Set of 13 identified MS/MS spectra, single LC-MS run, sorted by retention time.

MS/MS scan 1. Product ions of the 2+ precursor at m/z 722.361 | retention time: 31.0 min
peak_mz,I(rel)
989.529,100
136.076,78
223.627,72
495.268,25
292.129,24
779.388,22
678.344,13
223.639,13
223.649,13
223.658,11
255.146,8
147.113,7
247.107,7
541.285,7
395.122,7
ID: AGYYPITHSHAAR
How sure: strong, 90%
Explained intensity: 66%; Cleavages seen: 5 of 12; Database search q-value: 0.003; Protein's organism: Cajanus cajan
Peak annotations: Y immonium (136.076), b3 (292.129), y9++ (495.268), y5 (541.285), y6 (678.344), y7 (779.388), y9 (989.529)

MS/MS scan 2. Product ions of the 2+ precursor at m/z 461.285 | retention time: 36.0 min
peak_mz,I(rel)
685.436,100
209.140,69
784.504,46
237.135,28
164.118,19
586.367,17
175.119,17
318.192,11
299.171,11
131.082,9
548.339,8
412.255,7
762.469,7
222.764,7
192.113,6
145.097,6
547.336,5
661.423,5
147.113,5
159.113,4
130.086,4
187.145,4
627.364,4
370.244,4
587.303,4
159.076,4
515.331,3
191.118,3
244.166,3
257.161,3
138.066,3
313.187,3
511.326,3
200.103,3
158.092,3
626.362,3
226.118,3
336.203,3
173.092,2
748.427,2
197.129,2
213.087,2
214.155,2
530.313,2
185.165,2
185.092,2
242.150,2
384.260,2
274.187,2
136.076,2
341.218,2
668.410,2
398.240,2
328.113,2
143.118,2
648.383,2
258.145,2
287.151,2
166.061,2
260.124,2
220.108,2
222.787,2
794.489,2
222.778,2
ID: HVVAQLVR
How sure: very strong, 99%
Explained intensity: 69%; Cleavages seen: 6 of 7; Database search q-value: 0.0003; Protein's organism: Cajanus cajan
Peak annotations: y1-NH3 (158.092), y1 (175.119), int. AQ (200.103), a2 (209.140), int. QL-CO (214.155), b2 (237.135), int. QL (242.150), y2-NH3 (257.161), y2 (274.187), int. VAQ (299.171), int. AQL (313.187), b3-H2O (318.192), b3 (336.203), int. QLV (341.218), y3-NH3 (370.244), int. VVAQ (398.240), int. VAQL (412.255), y4 (515.331), y5 (586.367), b6 (648.383), y6-NH3 (668.410), y6 (685.436), y7 (784.504)

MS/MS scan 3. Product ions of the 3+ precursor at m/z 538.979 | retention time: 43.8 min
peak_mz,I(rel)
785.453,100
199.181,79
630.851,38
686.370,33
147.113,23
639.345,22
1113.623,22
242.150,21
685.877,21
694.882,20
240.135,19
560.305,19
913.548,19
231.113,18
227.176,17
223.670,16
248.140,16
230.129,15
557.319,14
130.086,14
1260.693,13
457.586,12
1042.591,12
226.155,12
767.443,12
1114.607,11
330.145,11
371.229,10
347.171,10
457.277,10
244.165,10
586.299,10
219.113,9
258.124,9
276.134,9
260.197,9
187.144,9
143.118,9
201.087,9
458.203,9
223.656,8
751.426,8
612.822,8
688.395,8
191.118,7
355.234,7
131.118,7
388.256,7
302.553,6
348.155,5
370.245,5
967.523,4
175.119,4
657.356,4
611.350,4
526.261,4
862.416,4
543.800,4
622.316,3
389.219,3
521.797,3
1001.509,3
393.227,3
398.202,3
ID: IIQFAEKPKGDQLK
How sure: very strong, 99%
Explained intensity: 76%; Cleavages seen: 12 of 13; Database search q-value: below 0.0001; Protein's organism: Cajanus cajan
Peak annotations: y1-NH3 (130.086), y1 (147.113), int. FA-CO (191.118), a2 (199.181), int. AE (201.087), int. FA (219.113), int. KP (226.155), b2 (227.176), int. IQ (242.150), int. QF-CO (248.140), y2 (260.197), int. QF (276.134), int. FAE-H2O (330.145), int. QFA (347.171), int. FAE (348.155), b3 (355.234), y3-H2O (370.245), y3-NH3 (371.229), y3 (388.256), int. IQF (389.219), y7++ (393.227), int. PKGD (398.202), y8++ (457.277), y9++ (521.797), int. PKGDQ (526.261), y10++ (557.319), y5 (560.305), y11++ (630.851), int. PKGDQL (639.345), y12-H2O++ (685.877), y12-NH3++ (686.370), y6 (688.395), y12++ (694.882), y13++ (751.426), y7-H2O (767.443), y7 (785.453), y8 (913.548), y9 (1042.591), y10 (1113.623), y11 (1260.693)

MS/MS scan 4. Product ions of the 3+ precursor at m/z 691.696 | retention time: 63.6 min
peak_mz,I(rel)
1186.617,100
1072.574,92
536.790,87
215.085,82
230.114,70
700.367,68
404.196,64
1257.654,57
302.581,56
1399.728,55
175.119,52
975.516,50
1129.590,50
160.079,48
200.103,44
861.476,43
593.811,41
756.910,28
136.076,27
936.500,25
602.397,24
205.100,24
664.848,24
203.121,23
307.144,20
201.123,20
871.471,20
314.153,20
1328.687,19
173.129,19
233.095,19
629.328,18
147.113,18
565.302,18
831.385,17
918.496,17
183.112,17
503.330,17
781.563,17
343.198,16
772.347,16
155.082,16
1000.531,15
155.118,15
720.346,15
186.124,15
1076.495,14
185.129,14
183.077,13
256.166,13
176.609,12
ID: MTVTQLAAAGGPGGSGDVSLRK
How sure: very strong, 99%
Explained intensity: 71%; Cleavages seen: 14 of 21; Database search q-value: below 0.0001; Protein's organism: Cajanus cajan
Peak annotations: y1 (147.113), int. GP (155.082), int. TV-CO (173.129), int. TV-H2O (183.112), int. LA (185.129), int. AAG (200.103), int. TV (201.123), a2 (205.100), b2-H2O (215.085), int. TQ (230.114), b2 (233.095), int. LAA (256.166), b3-H2O (314.153), int. TQL (343.198), y4 (503.330), y11++ (536.790), y12++ (565.302), y13++ (593.811), y5 (602.397), y14++ (629.328), y15++ (664.848), y16++ (700.367), y17++ (756.910), y8 (861.476), y9 (918.496), y10 (975.516), y11 (1072.574), y12 (1129.590), y13 (1186.617), y14 (1257.654), y15 (1328.687), y16 (1399.728)

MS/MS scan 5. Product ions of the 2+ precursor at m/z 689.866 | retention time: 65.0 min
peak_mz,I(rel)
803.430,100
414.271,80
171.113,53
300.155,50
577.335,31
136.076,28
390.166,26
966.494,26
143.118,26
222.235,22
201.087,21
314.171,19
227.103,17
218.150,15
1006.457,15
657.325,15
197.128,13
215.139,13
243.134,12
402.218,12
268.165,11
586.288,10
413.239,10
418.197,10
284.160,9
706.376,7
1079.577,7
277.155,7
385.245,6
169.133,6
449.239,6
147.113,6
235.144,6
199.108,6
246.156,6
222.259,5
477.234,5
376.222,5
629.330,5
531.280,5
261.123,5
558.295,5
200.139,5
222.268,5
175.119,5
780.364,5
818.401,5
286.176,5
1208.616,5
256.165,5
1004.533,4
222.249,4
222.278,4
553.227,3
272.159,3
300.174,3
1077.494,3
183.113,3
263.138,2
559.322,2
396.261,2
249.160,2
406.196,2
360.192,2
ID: VAELYPEYPVAK
How sure: very strong, 99%
Explained intensity: 82%; Cleavages seen: 9 of 11; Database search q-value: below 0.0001; Protein's organism: Cajanus cajan
Peak annotations: Y immonium (136.076), a2 (143.118), y1 (147.113), int. PV-CO (169.133), b2 (171.113), int. PV (197.128), int. PE-CO (199.108), y2-H2O (200.139), int. AE (201.087), int. EL-CO (215.139), y2 (218.150), int. PE (227.103), int. EL (243.134), int. LY-CO (249.160), int. YP (261.123), int. PVA (268.165), a3 (272.159), int. LY (277.155), b3 (300.155), int. AEL (314.171), int. YPV (360.192), a4 (385.245), int. YPE (390.166), y4-H2O (396.261), y7++ (402.218), int. ELY (406.196), b4 (413.239), y4 (414.271), int. AELY (477.234), int. YPEY (553.227), b5-H2O (558.295), y5 (577.335), int. PEYPV (586.288), int. PEYPVA (657.325), y6 (706.376), y7 (803.430), y8 (966.494), y9 (1079.577), y10 (1208.616)

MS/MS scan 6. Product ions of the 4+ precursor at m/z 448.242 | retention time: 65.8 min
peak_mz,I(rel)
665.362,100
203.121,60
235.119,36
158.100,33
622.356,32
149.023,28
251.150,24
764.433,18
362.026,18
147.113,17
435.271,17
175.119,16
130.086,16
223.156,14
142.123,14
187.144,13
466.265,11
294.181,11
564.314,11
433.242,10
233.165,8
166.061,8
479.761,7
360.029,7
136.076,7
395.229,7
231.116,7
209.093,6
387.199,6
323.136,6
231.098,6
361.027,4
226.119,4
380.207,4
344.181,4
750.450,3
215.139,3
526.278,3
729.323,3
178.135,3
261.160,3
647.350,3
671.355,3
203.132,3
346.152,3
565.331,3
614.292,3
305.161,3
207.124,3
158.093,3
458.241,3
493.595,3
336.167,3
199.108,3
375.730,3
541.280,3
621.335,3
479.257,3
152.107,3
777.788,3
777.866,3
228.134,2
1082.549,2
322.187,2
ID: ITPHLFTDDKGVATFK
How sure: very strong, 99%
Explained intensity: 21%; Cleavages seen: 12 of 15; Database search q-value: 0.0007; Protein's organism: Cajanus cajan
Peak annotations: y1-NH3 (130.086), y1 (147.113), a2 (187.144), b2 (215.139), int. GVA (228.134), y2 (294.181), int. TPH (336.167), y7++ (375.730), y3 (395.229), y8++ (433.242), y4 (466.265), y13+++ (493.595), y10++ (541.280), y5 (565.331), y6 (622.356), y12++ (671.355), y7 (750.450)

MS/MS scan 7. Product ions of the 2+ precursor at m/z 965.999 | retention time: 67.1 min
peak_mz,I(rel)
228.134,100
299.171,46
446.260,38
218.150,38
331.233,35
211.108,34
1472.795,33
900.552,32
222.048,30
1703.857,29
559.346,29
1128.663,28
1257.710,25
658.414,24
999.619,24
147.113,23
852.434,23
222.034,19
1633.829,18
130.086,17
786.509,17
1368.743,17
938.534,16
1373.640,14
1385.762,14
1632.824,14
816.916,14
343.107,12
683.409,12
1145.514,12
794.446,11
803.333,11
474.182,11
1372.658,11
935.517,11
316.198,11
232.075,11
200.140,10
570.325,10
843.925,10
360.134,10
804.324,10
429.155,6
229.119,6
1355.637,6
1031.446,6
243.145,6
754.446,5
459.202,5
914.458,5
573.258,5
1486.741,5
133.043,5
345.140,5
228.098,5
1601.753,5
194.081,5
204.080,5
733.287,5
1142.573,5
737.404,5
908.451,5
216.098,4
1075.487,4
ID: VQAC(cam)SQEEVNKVIDLAK
How sure: very strong, 99%
Explained intensity: 77%; Cleavages seen: 15 of 16; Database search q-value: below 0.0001; Protein's organism: Cajanus cajan
Peak annotations: y1-NH3 (130.086), C(cam) immonium (133.043), y1 (147.113), a2 (200.140), int. AC(cam)-CO (204.080), b2-NH3 (211.108), int. SQ (216.098), y2 (218.150), b2 (228.134), int. EV (229.119), int. AC(cam) (232.075), int. NK (243.145), b3 (299.171), y3 (331.233), int. SQE (345.140), int. QAC(cam) (360.134), y4 (446.260), b4 (459.202), int. SQEE (474.182), y5 (559.346), y6 (658.414), y7 (786.509), b7 (803.333), y14++ (816.916), y15-NH3++ (843.925), y15++ (852.434), y8 (900.552), y9 (999.619), b9 (1031.446), y10 (1128.663), y11 (1257.710), b12-NH3 (1355.637), y12-NH3 (1368.743), b12 (1372.658), y12 (1385.762), y13 (1472.795), y14 (1632.824), y14 M+1 (1633.829), y15 (1703.857)

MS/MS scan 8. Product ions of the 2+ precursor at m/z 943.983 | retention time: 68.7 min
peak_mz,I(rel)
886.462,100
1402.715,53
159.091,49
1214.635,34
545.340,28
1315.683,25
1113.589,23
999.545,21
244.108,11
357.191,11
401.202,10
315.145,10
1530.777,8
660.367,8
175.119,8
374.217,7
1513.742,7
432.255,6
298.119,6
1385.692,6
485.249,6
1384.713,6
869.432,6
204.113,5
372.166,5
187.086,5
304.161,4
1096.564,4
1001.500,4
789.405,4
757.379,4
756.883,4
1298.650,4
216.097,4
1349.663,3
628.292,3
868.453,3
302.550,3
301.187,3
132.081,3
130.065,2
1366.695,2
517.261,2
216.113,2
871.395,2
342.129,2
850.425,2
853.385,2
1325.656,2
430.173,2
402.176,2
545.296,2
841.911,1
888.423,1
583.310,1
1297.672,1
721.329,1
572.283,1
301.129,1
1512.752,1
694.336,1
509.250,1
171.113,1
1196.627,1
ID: LGWQSTTNLPEDLKER
How sure: very strong, 99%
Explained intensity: 88%; Cleavages seen: 14 of 15; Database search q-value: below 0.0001; Protein's organism: Cajanus cajan
Peak annotations: W immonium (159.091), b2 (171.113), y1 (175.119), int. QS (216.097), int. GW-CO (216.113), int. GW (244.108), y2 (304.161), int. WQ (315.145), int. PED (342.129), b3 (357.191), int. GWQ (372.166), int. WQS (402.176), y3 (432.255), b4 (485.249), y4 (545.340), b5 (572.283), int. PEDLK (583.310), y5 (660.367), y13-H2O++ (756.883), y13-NH3++ (757.379), y6 (789.405), y7-H2O (868.453), y7-NH3 (869.432), b8-NH3 (871.395), y7 (886.462), b8 (888.423), y8 (999.545), b9 (1001.500), y9-NH3 (1096.564), y9 (1113.589), y10-H2O (1196.627), y10 (1214.635), y11-H2O (1297.672), y11-NH3 (1298.650), y11 (1315.683), y12-H2O (1384.713), y12-NH3 (1385.692), y12 (1402.715), y13-H2O (1512.752), y13-NH3 (1513.742), y13 (1530.777)

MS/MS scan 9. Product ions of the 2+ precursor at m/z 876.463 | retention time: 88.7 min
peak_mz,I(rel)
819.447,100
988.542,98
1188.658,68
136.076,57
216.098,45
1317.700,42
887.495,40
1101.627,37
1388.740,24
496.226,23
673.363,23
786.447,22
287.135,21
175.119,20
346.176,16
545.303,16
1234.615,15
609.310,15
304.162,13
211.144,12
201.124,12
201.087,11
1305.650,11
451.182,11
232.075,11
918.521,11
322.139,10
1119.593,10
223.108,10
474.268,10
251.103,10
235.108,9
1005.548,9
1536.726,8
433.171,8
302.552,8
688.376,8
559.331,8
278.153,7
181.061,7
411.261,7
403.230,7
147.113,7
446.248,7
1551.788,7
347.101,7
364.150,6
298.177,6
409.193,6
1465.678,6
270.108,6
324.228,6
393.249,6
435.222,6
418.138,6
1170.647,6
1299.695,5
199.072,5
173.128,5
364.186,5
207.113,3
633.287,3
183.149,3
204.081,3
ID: ISYAESLTTLQAAVER
How sure: very strong, 99%
Explained intensity: 62%; Cleavages seen: 14 of 15; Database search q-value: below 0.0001; Protein's organism: Cajanus cajan
Peak annotations: Y immonium (136.076), a2 (173.128), y1 (175.119), int. AE (201.087), b2 (201.124), int. YA-CO (207.113), int. SY-CO (223.108), int. YA (235.108), int. SY (251.103), y2-NH3 (287.135), y2 (304.162), int. SYA (322.139), b3-H2O (346.176), int. YAE (364.150), b3 (364.186), y3 (403.230), b4 (435.222), int. SYAE (451.182), y4 (474.268), y5 (545.303), b6-H2O (633.287), y6 (673.363), y7 (786.447), y8 (887.495), y9 (988.542), y10 (1101.627), y11-H2O (1170.647), y11 (1188.658), y12-H2O (1299.695), y12 (1317.700), y13 (1388.740), y14 (1551.788)

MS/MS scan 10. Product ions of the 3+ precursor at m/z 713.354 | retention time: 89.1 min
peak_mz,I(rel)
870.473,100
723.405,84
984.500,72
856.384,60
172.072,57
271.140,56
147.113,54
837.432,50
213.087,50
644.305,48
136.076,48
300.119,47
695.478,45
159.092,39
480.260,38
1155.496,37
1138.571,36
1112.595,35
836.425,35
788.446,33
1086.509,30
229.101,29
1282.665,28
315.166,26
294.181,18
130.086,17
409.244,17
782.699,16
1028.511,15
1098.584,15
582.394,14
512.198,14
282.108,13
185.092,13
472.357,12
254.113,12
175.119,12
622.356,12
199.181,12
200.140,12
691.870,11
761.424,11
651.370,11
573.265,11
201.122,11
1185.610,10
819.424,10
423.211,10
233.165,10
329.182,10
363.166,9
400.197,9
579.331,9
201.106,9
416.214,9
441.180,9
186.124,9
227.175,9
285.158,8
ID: AKESPMPDPSDLFTNVYVK
How sure: very strong, 99%
Explained intensity: 44%; Cleavages seen: 13 of 18; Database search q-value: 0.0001; Protein's organism: Cajanus cajan
Peak annotations: y1-NH3 (130.086), Y immonium (136.076), y1 (147.113), b2 (200.140), int. DPS-H2O (282.108), int. DPS (300.119), int. TNV (315.166), b3 (329.182), int. FTN (363.166), y3 (409.244), b4 (416.214), int. PMPD (441.180), int. PDPSD (512.198), y5 (622.356), b6 (644.305), y6 (723.405), b8 (856.384), y7 (870.473), y9 (1098.584), b11 (1155.496), y10 (1185.610), y11 (1282.665)

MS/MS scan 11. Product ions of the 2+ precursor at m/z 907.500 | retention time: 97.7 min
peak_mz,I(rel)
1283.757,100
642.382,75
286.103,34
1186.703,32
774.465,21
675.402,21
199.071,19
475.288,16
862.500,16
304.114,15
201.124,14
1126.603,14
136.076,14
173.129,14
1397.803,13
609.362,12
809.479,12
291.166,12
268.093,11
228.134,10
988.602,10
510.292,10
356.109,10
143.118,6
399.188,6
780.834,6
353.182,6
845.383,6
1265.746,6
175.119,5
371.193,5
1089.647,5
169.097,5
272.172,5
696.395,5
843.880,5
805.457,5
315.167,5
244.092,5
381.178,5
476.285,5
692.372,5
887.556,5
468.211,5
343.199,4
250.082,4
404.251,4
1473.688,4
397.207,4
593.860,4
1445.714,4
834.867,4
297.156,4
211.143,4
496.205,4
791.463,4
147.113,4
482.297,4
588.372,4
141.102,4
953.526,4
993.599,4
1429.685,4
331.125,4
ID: ESSLNPPTTIVSIALGSK
How sure: very strong, 99%
Explained intensity: 69%; Cleavages seen: 14 of 17; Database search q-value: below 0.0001; Protein's organism: Cajanus cajan
Peak annotations: y1 (147.113), int. SL-CO (173.129), b2-H2O (199.071), int. SL (201.124), int. LN (228.134), b3-H2O (286.103), y3 (291.166), int. SLN-H2O (297.156), b3 (304.114), int. SLN (315.167), int. PPTT (397.207), b4-H2O (399.188), y4 (404.251), y5 (475.288), int. PPTTI (510.292), y6 (588.372), y12++ (593.860), int. PPTTIV (609.362), y13++ (642.382), y7 (675.402), y8 (774.465), y9 (887.556), y10 (988.602), y11 (1089.647), y12 (1186.703), y13-H2O (1265.746), y13 (1283.757), y14 (1397.803)

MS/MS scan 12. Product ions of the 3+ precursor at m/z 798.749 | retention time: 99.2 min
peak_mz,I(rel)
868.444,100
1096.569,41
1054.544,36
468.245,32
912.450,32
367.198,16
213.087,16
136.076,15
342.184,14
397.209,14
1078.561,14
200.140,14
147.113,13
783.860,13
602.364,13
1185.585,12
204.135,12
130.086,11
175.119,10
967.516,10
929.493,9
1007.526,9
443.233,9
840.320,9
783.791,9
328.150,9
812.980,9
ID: EKPMITPDIAIMSVGTEITYGK
How sure: strong, 90%
Explained intensity: 81%; Cleavages seen: 10 of 21; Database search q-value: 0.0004; Protein's organism: Cajanus cajan
Peak annotations: y1-NH3 (130.086), Y immonium (136.076), y1 (147.113), y2 (204.135), int. PD (213.087), int. PMI (342.184), y3 (367.198), y7-H2O++ (397.209), int. PMIT (443.233), y4 (468.245), y8 (868.444), b8 (912.450), y9 (967.516), b9-H2O (1007.526), y10 (1054.544), b10-H2O (1078.561), b10 (1096.569), y11 (1185.585)

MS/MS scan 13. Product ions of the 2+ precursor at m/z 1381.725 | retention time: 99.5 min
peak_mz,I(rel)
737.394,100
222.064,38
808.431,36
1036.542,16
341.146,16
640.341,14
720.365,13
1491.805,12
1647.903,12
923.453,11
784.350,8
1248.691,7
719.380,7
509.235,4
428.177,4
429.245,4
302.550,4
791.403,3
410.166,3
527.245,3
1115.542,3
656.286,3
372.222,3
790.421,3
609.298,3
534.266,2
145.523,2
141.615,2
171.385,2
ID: FAPDQSVEQLGVSGVLVLDAPPNGPAGK
How sure: strong, 90%
Explained intensity: 78%; Cleavages seen: 10 of 27; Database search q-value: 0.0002; Protein's organism: Cajanus cajan
Peak annotations: int. PDQ (341.146), y4 (372.222), int. PDQS (428.177), y5 (429.245), int. PDQSV (527.245), int. PPNGPA (534.266), y7 (640.341), int. PDQSVE (656.286), y8-NH3 (720.365), y8 (737.394), y9-NH3 (791.403), y9 (808.431), y10 (923.453), y11 (1036.542), b10 (1115.542), y13 (1248.691), y16 (1491.805), y18 (1647.903)

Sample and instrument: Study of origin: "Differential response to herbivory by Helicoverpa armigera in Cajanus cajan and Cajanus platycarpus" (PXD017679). The origin of the sample is Cajanus cajan. Leaf protein extraction, FASP digestion with trypsin, C18 stage-tip cleanup, LC-MS/MS on Q Exactive HF. Recorded for this sample: material: leaf. Digestion protease: trypsin. Instrument for these spectra: Q Exactive HF.